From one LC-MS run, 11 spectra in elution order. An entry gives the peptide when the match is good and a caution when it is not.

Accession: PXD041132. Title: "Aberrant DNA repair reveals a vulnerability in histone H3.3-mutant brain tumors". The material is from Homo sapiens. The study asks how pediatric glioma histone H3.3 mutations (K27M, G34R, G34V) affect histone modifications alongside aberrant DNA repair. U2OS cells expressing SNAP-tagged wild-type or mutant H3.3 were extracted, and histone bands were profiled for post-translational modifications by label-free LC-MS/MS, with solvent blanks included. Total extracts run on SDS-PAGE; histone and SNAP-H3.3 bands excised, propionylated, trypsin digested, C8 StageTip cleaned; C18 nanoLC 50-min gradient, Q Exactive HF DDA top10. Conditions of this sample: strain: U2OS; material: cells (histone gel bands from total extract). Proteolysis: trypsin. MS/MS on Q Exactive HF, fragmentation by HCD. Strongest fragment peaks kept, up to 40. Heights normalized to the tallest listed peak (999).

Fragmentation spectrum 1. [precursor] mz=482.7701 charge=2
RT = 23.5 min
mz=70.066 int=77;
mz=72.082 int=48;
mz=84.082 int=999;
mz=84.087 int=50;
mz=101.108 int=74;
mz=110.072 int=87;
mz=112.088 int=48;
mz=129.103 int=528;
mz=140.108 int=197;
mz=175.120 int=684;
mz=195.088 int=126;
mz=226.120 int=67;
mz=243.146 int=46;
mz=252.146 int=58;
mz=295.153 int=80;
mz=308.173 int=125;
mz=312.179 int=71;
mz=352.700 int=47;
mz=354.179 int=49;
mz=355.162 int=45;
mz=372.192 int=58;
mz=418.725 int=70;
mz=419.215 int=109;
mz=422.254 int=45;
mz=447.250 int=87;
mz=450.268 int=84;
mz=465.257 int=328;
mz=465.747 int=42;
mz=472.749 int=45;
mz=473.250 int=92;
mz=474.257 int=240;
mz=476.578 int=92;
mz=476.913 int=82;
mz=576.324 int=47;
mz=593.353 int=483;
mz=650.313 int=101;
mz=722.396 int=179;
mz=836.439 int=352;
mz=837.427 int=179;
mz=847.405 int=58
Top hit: KNEPK(+56.03)HR
Match probability: 0.85
Also possible: something else (0.15)
Chemical formula: C41H69N15O12; Mass error: +0.7 ppm; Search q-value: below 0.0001; From protein: Small ribosomal subunit protein eS24 (RPS24, P62847); Position in protein: 84-90; Organism: Homo sapiens
Peak assignments:
- y1, 175.120
- y2, 312.179
- y4, 593.353
- y5, 722.396
- y6, 836.439
- y6^2, 418.725
- b2, 243.146
- b3, 372.192
- y2-17, 295.153
- y4-17, 576.324
- y5-18^2, 352.700
- b2-17, 226.120
- b3-18, 354.179
- b3-17, 355.162
- a1, 101.108
- precursor-17^2, 474.257
- immonium P, 70.066
- immonium K-17, 84.082
- immonium H, 110.072
- immonium R-17, 112.088

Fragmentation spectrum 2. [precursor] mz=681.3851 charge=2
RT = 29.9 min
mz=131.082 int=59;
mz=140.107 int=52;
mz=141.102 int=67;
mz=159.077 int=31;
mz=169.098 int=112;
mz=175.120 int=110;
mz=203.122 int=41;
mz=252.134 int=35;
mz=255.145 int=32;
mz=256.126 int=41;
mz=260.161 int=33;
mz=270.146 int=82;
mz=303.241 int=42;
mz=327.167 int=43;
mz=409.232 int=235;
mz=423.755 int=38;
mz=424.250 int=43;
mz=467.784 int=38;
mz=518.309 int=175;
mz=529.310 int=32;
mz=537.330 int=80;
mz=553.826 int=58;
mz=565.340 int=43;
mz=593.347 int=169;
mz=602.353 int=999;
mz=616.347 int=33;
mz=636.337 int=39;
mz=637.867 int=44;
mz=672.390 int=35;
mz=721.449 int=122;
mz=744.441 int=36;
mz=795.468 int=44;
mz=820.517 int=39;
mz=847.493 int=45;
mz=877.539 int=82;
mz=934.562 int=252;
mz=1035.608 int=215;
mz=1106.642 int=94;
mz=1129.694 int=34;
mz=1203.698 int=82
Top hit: SAPATGGVK(+56.03)KPHR
Match probability: 0.55
Also possible: SAPATGGVKK(+56.03)PHR (0.35)
Peak assignments, assuming the first:
- y1, 175.120
- y3, 409.232
- y4, 537.330
- y5, 721.449
- y6, 820.517
- y7, 877.539
- y8, 934.562
- y8^2, 467.784
- y9, 1035.608
- y9^2, 518.309
- y10, 1106.642
- y10^2, 553.826
- y11, 1203.698
- y11^2, 602.353
- y12^2, 637.867
- b2, 159.077
- b3, 256.126
- b4, 327.167
- y11-18^2, 593.347
- a2, 131.082
- internal AP-28, 141.102
- internal AP, 169.098
- internal PAT-18, 252.134
- internal PAT, 270.146

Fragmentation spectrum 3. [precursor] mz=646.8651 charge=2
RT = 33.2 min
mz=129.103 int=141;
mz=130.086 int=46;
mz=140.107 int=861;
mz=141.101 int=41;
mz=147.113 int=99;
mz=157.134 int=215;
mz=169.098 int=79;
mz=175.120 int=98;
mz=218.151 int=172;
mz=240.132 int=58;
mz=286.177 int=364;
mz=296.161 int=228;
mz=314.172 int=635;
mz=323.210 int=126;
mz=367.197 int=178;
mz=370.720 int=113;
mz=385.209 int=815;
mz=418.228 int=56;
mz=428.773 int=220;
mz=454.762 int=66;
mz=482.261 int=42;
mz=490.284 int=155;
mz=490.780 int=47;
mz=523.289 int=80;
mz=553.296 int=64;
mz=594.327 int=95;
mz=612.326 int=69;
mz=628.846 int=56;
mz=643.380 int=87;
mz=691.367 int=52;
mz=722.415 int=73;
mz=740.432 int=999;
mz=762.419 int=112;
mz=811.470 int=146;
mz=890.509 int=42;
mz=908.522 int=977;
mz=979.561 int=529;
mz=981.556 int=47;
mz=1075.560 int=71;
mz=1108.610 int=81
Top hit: K(+56.03)EAPAPPKAEAK
Match probability: 0.85
Also possible: (+56.03)-KEAPAPPKAEAK (0.05)
Chemical formula: C58H97N15O18; Mass error: +1.6 ppm; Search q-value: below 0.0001; From protein: Large ribosomal subunit protein uL23 (RPL23A, P62750); Position in protein: 7-18; Organism: Homo sapiens
Peak assignments, assuming the first:
- y1, 147.113
- y2, 218.151
- y4, 418.228
- y6, 643.380
- y7, 740.432
- y7^2, 370.720
- y8, 811.470
- y9, 908.522
- y9^2, 454.762
- y10, 979.561
- y10^2, 490.284
- y11, 1108.610
- b2, 314.172
- b3, 385.209
- b4, 482.261
- b5, 553.296
- y1-18, 129.103
- y1-17, 130.086
- y7-18, 722.415
- y9-18, 890.509
- b2-18, 296.161
- b3-18, 367.197
- a1, 157.134
- a2, 286.177
- internal AP-28, 141.101
- internal AP, 169.098
- internal APA, 240.132
- internal PPK, 323.210
- internal PPKAE, 523.289
- internal PPKAEA, 594.327

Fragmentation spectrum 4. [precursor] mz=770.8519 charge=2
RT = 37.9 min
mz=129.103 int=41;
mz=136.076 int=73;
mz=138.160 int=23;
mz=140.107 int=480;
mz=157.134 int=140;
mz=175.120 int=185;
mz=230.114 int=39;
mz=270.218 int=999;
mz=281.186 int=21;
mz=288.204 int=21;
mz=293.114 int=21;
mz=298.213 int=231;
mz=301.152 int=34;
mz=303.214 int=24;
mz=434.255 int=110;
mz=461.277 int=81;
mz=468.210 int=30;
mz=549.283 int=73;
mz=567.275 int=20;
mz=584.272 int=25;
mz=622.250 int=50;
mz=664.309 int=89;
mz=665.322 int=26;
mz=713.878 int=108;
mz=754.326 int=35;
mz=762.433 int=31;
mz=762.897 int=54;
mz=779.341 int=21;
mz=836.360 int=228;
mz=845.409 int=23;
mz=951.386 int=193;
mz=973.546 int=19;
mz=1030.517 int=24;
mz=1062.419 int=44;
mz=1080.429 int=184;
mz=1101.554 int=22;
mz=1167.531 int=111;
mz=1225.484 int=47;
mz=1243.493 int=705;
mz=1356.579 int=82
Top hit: K(+56.03)IYEDGDDDMKR
Match probability: 0.85
Also possible: something else (0.15)
Chemical formula: C64H101N17O25S; Mass error: +1.1 ppm; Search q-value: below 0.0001; From protein: Calcyclin-binding protein (CACYBP, Q9HB71); Position in protein: 197-208; Organism: Homo sapiens
Peak assignments:
- y1, 175.120
- y2, 303.214
- y3, 434.255
- y4, 549.283
- y5, 664.309
- y6, 779.341
- y7, 836.360
- y8, 951.386
- y9, 1080.429
- y10, 1243.493
- y10^2, 622.250
- y11, 1356.579
- b2, 298.213
- b3, 461.277
- y9-18, 1062.419
- y10-18, 1225.484
- b2-17, 281.186
- a1, 157.134
- a2, 270.218
- internal YE, 293.114
- immonium Y, 136.076

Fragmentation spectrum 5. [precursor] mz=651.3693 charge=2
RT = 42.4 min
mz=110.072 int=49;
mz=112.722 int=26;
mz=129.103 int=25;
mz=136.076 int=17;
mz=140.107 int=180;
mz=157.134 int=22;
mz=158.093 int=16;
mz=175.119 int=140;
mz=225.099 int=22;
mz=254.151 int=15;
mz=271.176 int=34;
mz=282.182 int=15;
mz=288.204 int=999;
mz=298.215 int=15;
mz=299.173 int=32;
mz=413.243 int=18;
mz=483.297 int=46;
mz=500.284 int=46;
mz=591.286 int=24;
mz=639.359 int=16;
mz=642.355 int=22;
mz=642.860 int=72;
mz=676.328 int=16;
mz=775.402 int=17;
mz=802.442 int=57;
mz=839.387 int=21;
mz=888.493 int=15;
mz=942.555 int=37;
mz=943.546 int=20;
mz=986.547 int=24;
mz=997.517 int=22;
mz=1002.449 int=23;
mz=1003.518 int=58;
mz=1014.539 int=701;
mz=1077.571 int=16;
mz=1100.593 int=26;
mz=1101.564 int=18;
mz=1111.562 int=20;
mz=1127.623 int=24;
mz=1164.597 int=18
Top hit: K(+56.03)NK(+56.03)YRPDLR
Match probability: 0.85
Also possible: something else (0.15)
Chemical formula: C58H96N18O16; Mass error: -0.9 ppm; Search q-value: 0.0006; From protein: Large ribosomal subunit protein eL28 (RPL28, P46779); Position in protein: 99-107; Organism: Homo sapiens
Peak assignments:
- y1, 175.119
- y2, 288.204
- y4, 500.284
- b2, 299.173
- b3, 483.297
- b7, 1014.539
- b8, 1127.623
- y1-17, 158.093
- y5-17, 639.359
- y7-17, 986.547
- y8-17, 1100.593
- b7-17, 997.517
- a1, 157.134
- a2, 271.176
- precursor-17^2, 642.860
- immonium Y, 136.076

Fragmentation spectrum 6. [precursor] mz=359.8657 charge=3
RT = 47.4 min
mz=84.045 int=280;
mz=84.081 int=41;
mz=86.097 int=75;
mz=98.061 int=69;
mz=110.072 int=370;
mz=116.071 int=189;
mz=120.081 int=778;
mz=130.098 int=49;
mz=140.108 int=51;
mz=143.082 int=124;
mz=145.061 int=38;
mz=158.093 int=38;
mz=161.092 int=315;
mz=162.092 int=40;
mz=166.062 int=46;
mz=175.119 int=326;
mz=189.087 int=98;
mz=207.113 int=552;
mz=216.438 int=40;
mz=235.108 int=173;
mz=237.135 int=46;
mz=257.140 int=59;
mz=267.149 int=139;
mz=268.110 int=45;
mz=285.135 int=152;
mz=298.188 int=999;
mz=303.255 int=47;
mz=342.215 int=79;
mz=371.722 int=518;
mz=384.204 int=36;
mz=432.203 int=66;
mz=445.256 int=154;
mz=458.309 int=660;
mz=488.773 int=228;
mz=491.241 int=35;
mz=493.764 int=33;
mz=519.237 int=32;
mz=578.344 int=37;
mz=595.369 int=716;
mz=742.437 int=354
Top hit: TSFFHVK(+56.03)R
Match probability: 0.90
Chemical formula: C51H76N14O12; Mass error: -1.3 ppm; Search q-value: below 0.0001; From protein: AP-2 complex subunit mu (AP2M1, Q96CW1); Position in protein: 53-60; Organism: Homo sapiens
Peak assignments:
- y1, 175.119
- y3, 458.309
- y4, 595.369
- y4^2, 298.188
- y5, 742.437
- y5^2, 371.722
- y6^2, 445.256
- y7^2, 488.773
- b2, 189.087
- y1-17, 158.093
- y2-17, 342.215
- y4-17, 578.344
- a2, 161.092
- internal SF-28, 207.113
- internal SF, 235.108
- internal HV, 237.135
- internal FH-28, 257.140
- internal FH, 285.135
- internal FHV, 384.204
- internal FFH, 432.203
- internal SFFH, 519.237
- immonium H, 110.072
- immonium F, 120.081

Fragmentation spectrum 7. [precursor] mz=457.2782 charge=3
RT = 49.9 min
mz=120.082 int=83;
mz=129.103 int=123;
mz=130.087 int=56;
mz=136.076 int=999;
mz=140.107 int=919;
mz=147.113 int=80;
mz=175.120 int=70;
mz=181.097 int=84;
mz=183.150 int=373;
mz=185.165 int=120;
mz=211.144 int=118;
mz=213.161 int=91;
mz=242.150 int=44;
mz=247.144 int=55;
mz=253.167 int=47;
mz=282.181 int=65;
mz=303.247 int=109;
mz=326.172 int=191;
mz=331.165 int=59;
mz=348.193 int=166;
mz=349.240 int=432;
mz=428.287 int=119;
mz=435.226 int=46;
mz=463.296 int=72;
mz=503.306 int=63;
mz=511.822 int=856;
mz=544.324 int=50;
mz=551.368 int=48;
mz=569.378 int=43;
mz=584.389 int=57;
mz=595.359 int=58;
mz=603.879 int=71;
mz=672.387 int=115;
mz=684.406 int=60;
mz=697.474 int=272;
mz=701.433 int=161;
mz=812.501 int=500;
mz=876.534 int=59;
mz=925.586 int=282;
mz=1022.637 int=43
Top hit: YK(+56.03)PLDLRPK(+56.03)K
Match probability: 0.90
Chemical formula: C65H108N16O16; Mass error: -0.1 ppm; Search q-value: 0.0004; From protein: Large ribosomal subunit protein uL29 (RPL35, P42766); Position in protein: 78-87; Organism: Homo sapiens
Peak assignments:
- y1, 147.113
- y3, 428.287
- y4, 584.389
- y5, 697.474
- y5^2, 349.240
- y6, 812.501
- y7, 925.586
- y7^2, 463.296
- y8, 1022.637
- y8^2, 511.822
- y9^2, 603.879
- b2, 348.193
- y1-18, 129.103
- y1-17, 130.087
- y8-17^2, 503.306
- b2-17, 331.165
- internal PL-28, 183.150
- internal PL, 211.144
- internal K(+56.03)P, 282.181
- internal PLD, 326.172
- internal LRPK(+56.03), 551.368
- internal PLDLR, 595.359
- immonium Y, 136.076

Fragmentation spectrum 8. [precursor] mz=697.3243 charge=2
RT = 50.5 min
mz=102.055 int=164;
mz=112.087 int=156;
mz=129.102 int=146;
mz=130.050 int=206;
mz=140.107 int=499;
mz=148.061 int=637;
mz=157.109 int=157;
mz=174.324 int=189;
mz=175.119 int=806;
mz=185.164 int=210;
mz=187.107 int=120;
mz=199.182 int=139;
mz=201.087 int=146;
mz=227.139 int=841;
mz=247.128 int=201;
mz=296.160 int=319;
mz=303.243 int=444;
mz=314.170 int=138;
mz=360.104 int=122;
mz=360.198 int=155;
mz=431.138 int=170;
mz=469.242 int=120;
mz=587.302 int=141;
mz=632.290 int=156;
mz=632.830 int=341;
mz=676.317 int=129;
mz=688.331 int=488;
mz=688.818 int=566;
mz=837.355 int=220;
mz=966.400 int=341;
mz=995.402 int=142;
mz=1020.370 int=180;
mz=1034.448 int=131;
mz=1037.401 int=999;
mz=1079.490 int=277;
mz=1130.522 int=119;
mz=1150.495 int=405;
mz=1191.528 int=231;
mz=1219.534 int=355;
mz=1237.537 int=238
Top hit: EK(+56.03)LEMEMEAAR with an M+1 precursor
Match probability: 0.40
Also possible: something else (0.60)
Peak assignments:
- y1, 175.119
- y7, 837.355
- y8, 966.400
- y9, 1079.490
- b2, 314.170
- y1-18, 157.109
- b2-18, 296.160
- a1, 102.055
- immonium R-17, 112.087

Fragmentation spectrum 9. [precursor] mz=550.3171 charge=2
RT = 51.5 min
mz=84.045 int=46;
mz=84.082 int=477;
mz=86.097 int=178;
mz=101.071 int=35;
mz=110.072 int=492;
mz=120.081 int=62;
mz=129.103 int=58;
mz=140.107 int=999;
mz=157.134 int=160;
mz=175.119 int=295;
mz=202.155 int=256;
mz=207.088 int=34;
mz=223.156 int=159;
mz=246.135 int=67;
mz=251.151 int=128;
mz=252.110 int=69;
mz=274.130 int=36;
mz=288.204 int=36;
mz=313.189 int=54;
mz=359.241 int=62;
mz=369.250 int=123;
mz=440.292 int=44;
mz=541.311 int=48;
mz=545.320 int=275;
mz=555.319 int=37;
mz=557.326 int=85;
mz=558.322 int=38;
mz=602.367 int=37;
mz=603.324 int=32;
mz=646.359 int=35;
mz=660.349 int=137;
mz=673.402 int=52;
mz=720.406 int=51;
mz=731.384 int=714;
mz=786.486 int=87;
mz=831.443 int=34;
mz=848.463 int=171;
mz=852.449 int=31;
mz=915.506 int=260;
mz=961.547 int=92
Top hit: K(+56.03)K(+56.03)ADWALR
Match probability: 0.90
Chemical formula: C51H82N14O13; Mass error: +1.0 ppm; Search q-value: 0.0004
Peak assignments:
- y1, 175.119
- y2, 288.204
- y3, 359.241
- y4, 545.320
- y5, 660.349
- y6, 731.384
- y7, 915.506
- b2, 369.250
- b3, 440.292
- b4, 555.319
- a1, 157.134
- precursor-18^2, 541.311
- immonium L/I, 86.097

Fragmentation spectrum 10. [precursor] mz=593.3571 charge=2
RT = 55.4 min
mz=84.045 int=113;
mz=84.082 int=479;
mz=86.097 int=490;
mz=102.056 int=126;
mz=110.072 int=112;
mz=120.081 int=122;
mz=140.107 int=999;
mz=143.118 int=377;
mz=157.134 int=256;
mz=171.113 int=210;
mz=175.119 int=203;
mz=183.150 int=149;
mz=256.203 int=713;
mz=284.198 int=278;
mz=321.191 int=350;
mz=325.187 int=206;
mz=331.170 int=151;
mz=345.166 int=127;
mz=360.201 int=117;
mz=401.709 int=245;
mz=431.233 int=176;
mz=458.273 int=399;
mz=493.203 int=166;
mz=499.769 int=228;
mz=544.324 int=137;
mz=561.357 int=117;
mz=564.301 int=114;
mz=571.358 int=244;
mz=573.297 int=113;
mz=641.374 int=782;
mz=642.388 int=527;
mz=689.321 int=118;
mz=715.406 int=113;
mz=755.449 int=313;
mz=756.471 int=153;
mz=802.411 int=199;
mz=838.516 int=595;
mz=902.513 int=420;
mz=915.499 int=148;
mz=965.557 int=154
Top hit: K(+56.03)VM(+15.99)LALPSVR
Match probability: 0.90
Chemical formula: C53H96N14O14S; Mass error: +3.8 ppm; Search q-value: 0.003; From protein: Protein phosphatase 1 regulatory subunit 7 (PPP1R7, Q15435); Position in protein: 342-351; Organism: Homo sapiens
Peak assignments:
- y1, 175.119
- y4, 458.273
- y5, 571.358
- y8, 902.513
- b2, 284.198
- b3, 431.233
- y8-64, 838.516
- a1, 157.134
- a2, 256.203
- precursor-64^2, 561.357
- immonium L/I, 86.097

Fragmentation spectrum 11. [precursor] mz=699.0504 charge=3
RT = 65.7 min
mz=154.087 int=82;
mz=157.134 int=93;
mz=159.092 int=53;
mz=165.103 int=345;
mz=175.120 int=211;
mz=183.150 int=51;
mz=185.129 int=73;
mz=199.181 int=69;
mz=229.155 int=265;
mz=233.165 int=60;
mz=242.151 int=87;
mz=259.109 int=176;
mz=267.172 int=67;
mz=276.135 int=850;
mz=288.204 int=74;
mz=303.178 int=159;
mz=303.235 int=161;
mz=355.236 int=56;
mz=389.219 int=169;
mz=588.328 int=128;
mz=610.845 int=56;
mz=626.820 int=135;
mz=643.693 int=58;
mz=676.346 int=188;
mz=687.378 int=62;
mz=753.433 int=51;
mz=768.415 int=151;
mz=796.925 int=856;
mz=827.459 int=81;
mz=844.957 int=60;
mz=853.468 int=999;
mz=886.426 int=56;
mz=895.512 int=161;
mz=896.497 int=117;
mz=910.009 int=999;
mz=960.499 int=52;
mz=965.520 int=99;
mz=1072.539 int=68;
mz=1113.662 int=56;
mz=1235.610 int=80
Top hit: FQILGK(+56.03)VYSVLSDREQR with an M+1 precursor
Match probability: 0.90
Chemical formula: C94H152N26O28; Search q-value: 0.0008; From protein: DnaJ homolog subfamily C member 9 (DNAJC9, Q8WXX5); Position in protein: 59-75; Organism: Homo sapiens
Peak assignments:
- y1, 175.120
- y2, 303.178
- y4, 588.328
- y10^2, 626.820
- y11^2, 676.346
- y12^2, 768.415
- y13^2, 796.925
- y14^2, 853.468
- y15^2, 910.009
- b2, 276.135
- b3, 389.219
- b15^2, 896.497
- y9-17, 1072.539
- y10-17, 1235.610
- y14-17^2, 844.957
- y16-17^2, 965.520
- b2-17, 259.109
- internal QI, 242.151
- internal QIL, 355.236